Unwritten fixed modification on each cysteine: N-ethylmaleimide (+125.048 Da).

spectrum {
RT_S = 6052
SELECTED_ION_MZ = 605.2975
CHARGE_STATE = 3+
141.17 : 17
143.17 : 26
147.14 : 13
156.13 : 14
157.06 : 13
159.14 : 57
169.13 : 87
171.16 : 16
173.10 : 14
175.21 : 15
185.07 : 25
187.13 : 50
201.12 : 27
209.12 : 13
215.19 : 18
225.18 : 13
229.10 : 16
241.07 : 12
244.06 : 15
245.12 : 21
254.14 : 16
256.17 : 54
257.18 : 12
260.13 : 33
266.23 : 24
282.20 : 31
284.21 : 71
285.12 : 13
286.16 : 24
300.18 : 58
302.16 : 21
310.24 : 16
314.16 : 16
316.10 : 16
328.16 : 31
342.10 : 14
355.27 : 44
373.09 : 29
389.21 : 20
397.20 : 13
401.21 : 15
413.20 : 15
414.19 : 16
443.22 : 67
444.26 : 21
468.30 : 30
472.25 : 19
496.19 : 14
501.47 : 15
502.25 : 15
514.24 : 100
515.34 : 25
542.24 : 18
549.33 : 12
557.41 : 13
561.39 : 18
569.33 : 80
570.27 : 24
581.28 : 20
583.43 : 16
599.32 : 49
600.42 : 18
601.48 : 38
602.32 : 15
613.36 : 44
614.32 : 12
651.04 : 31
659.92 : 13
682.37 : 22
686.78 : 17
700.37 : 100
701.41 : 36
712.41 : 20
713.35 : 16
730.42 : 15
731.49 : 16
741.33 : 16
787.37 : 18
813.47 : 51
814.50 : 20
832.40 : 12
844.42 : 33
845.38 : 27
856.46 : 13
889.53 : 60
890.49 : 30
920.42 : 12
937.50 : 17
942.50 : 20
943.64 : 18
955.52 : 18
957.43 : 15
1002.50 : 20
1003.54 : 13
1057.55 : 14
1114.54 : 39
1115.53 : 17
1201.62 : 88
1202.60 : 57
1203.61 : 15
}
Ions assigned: 147.14 -> y1 | 284.21 -> y2 | 355.27 -> y3 | 468.30 -> y4 | 569.33 -> y5 | 813.47 -> y7 | 942.50 -> y8 | 472.25 -> y8^2 | 1057.55 -> y9 | 1201.62 -> y11 | 601.48 -> y11^2 | 651.04 -> y12^2 | 328.16 -> b2 | 443.22 -> b3 | 514.24 -> b4 | 613.36 -> b5 | 501.47 -> b9^2 | 730.42 -> b13^2 | 496.19 -> b4-18 | 300.18 -> a2 | 682.37 -> b6-18 or y6-18 | 700.37 -> y6 or b6 | 1114.54 -> y10 or b10 | 599.32 -> prec-18^3 | 159.14 -> imm(W) | 444.26 -> b3 M+1 | 515.34 -> b4 M+1 | 570.27 -> y5 M+1 | 614.32 -> b5 M+1 | 814.50 -> y7 M+1 | 1202.60 -> y11 M+1
Best hit: [Acetyl]-VWDAVSGDELMTLAHK 85%
Modified residues: acetylation on the N-terminus
Chemical formula: C80H124N20O26S
Theoretical neutral mass: 1812.8716 Da
Precursor mass error: -0.5 ppm
Share of listed intensity explained: 47%
Bonds covered: 12 of 15
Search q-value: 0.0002
Measured neutral mass: 1812.871 Da

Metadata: Species in the dataset: Homo sapiens and Mus musculus. The sample: extract: in-gel tryptic digest. For digestion, trypsin was used. Setup: Orbitrap Fusion Lumos, HCD. The fragment scans are low resolution (about ±0.5 m/z).